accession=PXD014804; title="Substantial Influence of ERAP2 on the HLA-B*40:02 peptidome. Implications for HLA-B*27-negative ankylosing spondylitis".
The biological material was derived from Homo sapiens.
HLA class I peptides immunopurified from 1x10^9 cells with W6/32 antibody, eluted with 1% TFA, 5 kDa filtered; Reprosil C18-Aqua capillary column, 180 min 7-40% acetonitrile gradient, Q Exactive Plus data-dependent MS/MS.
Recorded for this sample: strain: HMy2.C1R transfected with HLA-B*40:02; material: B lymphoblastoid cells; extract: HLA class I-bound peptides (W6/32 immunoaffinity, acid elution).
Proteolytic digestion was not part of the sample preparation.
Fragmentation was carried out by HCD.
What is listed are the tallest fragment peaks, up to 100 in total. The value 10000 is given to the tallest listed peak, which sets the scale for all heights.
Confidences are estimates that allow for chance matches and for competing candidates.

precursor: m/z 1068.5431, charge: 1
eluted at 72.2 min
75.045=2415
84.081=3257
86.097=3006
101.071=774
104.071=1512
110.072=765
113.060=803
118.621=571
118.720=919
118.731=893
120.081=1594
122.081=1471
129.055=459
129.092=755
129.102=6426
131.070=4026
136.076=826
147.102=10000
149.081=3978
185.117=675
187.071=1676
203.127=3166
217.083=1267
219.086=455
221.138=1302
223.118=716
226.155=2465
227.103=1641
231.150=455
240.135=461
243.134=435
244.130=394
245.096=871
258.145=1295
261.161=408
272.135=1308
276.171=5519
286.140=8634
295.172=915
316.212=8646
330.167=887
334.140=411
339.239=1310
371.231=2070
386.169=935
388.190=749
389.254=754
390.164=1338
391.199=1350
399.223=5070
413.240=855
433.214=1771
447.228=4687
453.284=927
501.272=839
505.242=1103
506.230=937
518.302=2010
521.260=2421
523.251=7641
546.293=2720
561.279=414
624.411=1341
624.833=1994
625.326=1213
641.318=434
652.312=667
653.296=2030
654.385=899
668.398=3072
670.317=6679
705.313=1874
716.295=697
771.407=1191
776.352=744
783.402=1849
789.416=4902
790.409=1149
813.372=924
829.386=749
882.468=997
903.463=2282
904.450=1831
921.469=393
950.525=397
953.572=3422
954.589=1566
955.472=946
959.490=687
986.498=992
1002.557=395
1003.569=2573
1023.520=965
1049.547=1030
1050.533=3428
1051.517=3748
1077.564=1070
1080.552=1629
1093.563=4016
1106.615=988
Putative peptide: GEVIFKDNF
Confidence in the match: probable
Mods: none; Formula: C50H73N11O15; Precursor mass error: +6.6 ppm; Organism: Homo sapiens; Neutral mass: 1067.536 Da; Order not fixed by the main ion series: G1-E2, K6-D7
Annotation: [(84.081, "immonium K-NH3"), (86.097, "immonium L/I"), (120.081, "immonium F"), (187.071, "b2"), (258.145, "a3"), (286.140, "b3"), (371.231, "a4"), (389.254, "internal IFK"), (391.199, "internal FKD"), (399.223, "b4"), (505.242, "y4-H2O"), (506.230, "y4-NH3"), (523.251, "y4"), (546.293, "b5"), (652.312, "y5-H2O"), (653.296, "y5-NH3"), (670.317, "y5"), (771.407, "b7-H2O"), (783.402, "y6"), (789.416, "b7"), (882.468, "y7"), (903.463, "b8"), (1050.533, "precursor-H2O"), (1051.517, "precursor-NH3")]